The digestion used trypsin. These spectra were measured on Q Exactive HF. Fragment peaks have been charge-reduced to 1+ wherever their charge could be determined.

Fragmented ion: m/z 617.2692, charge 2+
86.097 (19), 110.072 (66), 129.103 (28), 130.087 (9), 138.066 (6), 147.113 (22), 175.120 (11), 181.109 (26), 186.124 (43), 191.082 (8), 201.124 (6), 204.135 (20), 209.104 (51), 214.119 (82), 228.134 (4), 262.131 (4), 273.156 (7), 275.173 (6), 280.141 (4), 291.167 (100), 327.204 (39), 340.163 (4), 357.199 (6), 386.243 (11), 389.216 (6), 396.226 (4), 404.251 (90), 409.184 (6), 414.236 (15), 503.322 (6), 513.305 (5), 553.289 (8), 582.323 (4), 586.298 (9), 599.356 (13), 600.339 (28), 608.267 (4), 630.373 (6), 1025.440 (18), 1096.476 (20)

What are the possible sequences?
HAAEFC[+57.0215]ENGAK
Reliability: near certain, 98%

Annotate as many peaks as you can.
110.07 [immonium H]; 129.10 [y1-H2O]; 130.09 [y1-NH3]; 147.11 [y1]; 181.11 [a2]; 201.12 [y2-NH3]; 209.10 [b2]; 262.13 [b3-H2O]; 275.17 [y3]; 280.14 [b3]; 389.22 [y4]; 409.18 [b4]; 608.27 [prec-H2O++]; 1025.44 [y9]; 1096.48 [y10]

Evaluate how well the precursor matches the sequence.
The calculated m/z comes out at 617.2695, for an error of -0.5 ppm.

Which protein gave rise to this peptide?
Formate dehydrogenase H (fdhF, A0ABY3Z8J0), residues 73 to 83.

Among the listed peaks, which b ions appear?
b2, b3 and b4.

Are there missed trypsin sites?
Count: 0.